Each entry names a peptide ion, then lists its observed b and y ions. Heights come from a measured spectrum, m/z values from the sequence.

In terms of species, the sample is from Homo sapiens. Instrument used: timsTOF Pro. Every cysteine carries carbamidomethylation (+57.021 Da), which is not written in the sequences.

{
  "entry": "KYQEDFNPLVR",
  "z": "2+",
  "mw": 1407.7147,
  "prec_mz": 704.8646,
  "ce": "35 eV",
  "ms2": [[274.187, 0.451, "y2"], [292.166, 0.493, "b2"], [387.271, 0.396, "y3"], [420.224, 0.688, "b3"], [484.324, 1.000, "y4"], [549.267, 0.424, "b4"], [598.367, 0.292, "y5"], [664.294, 0.417, "b5"], [745.436, 0.542, "y6"], [811.362, 0.146, "b6"], [860.462, 0.465, "y7"], [925.405, 0.542, "b7"], [989.505, 0.389, "y8"], [1117.564, 0.361, "y9"], [1135.542, 0.292, "b9"], [1280.627, 0.299, "y10"]]
}

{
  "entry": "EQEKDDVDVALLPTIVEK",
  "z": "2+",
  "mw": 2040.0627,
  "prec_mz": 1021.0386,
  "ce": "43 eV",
  "ms2": [[276.155, 0.616, "y2"], [375.224, 0.699, "y3"], [387.151, 0.452, "b3"], [488.308, 0.658, "y4"], [515.246, 0.712, "b4"], [589.356, 0.863, "y5"], [630.273, 0.315, "b5"], [686.408, 1.000, "y6"], [745.300, 0.767, "b6"], [799.492, 0.301, "y7"], [844.368, 0.329, "b7"], [912.576, 0.493, "y8"], [959.395, 0.794, "b8"], [983.614, 0.438, "y9"], [1058.464, 0.534, "b9"], [1082.682, 0.356, "y10"], [1129.501, 0.493, "b10"], [1197.709, 0.740, "y11"], [1526.831, 0.644, "y14"]]
}

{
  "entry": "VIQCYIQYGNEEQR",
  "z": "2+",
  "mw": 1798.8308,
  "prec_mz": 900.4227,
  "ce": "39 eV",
  "ms2": [[303.178, 0.874, "y2"], [341.218, 0.526, "b3"], [432.220, 1.000, "y3"], [501.249, 0.326, "b4"], [561.263, 0.442, "y4"], [664.312, 1.000, "b5"], [675.306, 0.495, "y5"], [732.327, 0.863, "y6"], [777.396, 0.874, "b6"], [895.390, 0.610, "y7"], [905.455, 0.495, "b7"], [1023.449, 0.653, "y8"], [1068.518, 0.600, "b8"], [1136.533, 0.105, "y9"], [1299.596, 0.895, "y10"], [1459.627, 0.347, "y11"]]
}

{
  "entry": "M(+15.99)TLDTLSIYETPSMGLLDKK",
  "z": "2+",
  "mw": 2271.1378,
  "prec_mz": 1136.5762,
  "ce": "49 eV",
  "ms2": [[362.174, 0.493, "b3"], [477.201, 0.466, "b4"], [778.365, 0.904, "b7"], [804.465, 0.356, "y7"], [988.550, 0.767, "y9"], [1089.597, 1.000, "y10"], [1218.640, 0.137, "y11"]]
}

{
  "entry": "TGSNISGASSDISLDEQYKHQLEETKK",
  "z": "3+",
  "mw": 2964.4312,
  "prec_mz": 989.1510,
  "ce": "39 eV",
  "ms2": [[360.151, 0.610, "b4"], [376.255, 1.000, "y3"], [473.235, 0.853, "b5"], [560.267, 0.558, "b6"], [617.289, 0.379, "b7"], [688.326, 0.253, "b8"], [775.358, 0.337, "b9"], [875.483, 0.126, "y7"], [894.960, 0.695, "y14(2+)"], [995.018, 0.695, "y16(2+)"], [1012.542, 0.800, "y8"], [1096.047, 0.495, "y18(2+)"], [1110.014, 0.884, "b21(2+)"], [1139.563, 0.474, "y19(2+)"], [1140.637, 0.232, "y9"], [1203.593, 0.274, "y21(2+)"], [1247.109, 0.495, "y22(2+)"], [1295.599, 0.326, "b24(2+)"], [1303.651, 0.463, "y23(2+)"]]
}

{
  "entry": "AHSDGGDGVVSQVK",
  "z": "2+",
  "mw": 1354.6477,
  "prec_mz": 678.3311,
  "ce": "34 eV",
  "ms2": [[209.103, 0.605, "b2"], [246.181, 0.211, "y2"], [296.135, 0.491, "b3"], [411.162, 0.412, "b4"], [461.272, 0.526, "y4"], [468.184, 0.605, "b5"], [560.340, 0.535, "y5"], [716.430, 0.140, "y7"], [796.322, 0.500, "b9"], [831.457, 0.360, "y8"], [895.390, 0.088, "b10"], [1060.527, 0.324, "y11"], [1147.559, 1.000, "y12"]]
}

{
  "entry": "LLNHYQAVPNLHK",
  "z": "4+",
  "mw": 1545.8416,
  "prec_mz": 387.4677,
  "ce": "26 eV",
  "ms2": [[284.172, 0.789, "y2"], [478.277, 0.115, "b4"], [511.299, 0.952, "y4"], [608.352, 1.000, "y5"], [641.341, 0.442, "b5"], [707.420, 0.336, "y6"]]
}

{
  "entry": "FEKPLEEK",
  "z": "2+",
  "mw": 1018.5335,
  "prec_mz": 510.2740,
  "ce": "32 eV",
  "ms2": [[276.155, 0.142, "y2"], [277.118, 0.118, "b2"], [405.198, 0.124, "y3"], [405.213, 0.177, "b3"], [518.282, 0.311, "y4"], [615.335, 1.000, "y5"], [615.350, 0.245, "b5"], [743.430, 0.427, "y6"], [744.393, 0.109, "b6"], [872.472, 0.268, "y7"]]
}

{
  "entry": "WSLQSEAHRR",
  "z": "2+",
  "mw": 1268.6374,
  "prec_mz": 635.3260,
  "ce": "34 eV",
  "ms2": [[274.119, 0.829, "b2"], [387.203, 1.000, "b3"], [468.279, 0.427, "y3"], [539.316, 0.453, "y4"], [602.293, 0.094, "b5"], [668.359, 0.419, "y5"], [755.391, 0.624, "y6"], [802.373, 0.214, "b7"], [883.449, 0.402, "y7"], [939.432, 0.222, "b8"], [996.533, 0.539, "y8"], [1083.565, 0.453, "y9"], [1095.533, 0.342, "b9"]]
}